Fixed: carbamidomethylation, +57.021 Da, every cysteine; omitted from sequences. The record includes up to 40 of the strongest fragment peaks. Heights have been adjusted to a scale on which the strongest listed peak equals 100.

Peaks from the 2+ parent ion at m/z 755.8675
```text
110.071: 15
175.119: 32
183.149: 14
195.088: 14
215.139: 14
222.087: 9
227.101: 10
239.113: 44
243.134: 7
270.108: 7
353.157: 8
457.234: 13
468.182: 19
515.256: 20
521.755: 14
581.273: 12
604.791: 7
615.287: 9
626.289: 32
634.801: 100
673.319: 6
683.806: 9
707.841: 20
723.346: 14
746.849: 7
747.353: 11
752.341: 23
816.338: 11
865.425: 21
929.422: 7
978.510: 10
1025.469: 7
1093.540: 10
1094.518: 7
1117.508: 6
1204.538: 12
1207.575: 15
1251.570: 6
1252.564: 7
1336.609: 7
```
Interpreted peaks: 175.119 [y(1) +R], 515.256 [y(4) +PNE], 457.234 [y(7)(2+) +QNR], 521.755 [y(8)(2+) +E], 634.801 [y(10)(2+) +PE], 243.134 [b(2) +LE], 1093.540 [b(9)], 1207.575 [b(10) +N], 1336.609 [b(11) +E], 1025.469 [y(8)-NH3], 1251.570 [y(10)-NH3], 626.289 [y(10)-NH3(2+)], 215.139 [a(2)], 746.849 [precursor-H2O(2+)], 747.353 [precursor-NH3(2+)], 227.101 [int EP], 1252.564 [y(10)-NH3 iso1]
Possible peptides: {"LEPEEQNRPNER": "confident"}
Share of listed intensity explained: 51%; Backbone bonds with an ion: 7 of 11; Protein: Histone-lysine N-methyltransferase NSD3 (NSD3, Q9BZ95); Residues whose order the peaks leave open: L1-E2, P3-E4, Q6-R8

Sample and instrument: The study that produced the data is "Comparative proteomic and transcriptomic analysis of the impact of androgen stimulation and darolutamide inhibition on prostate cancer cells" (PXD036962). The analysed material came from Homo sapiens. Proteins were proteolysed with trypsin. Fragmentation by HCD; spectra measured on Q Exactive Plus.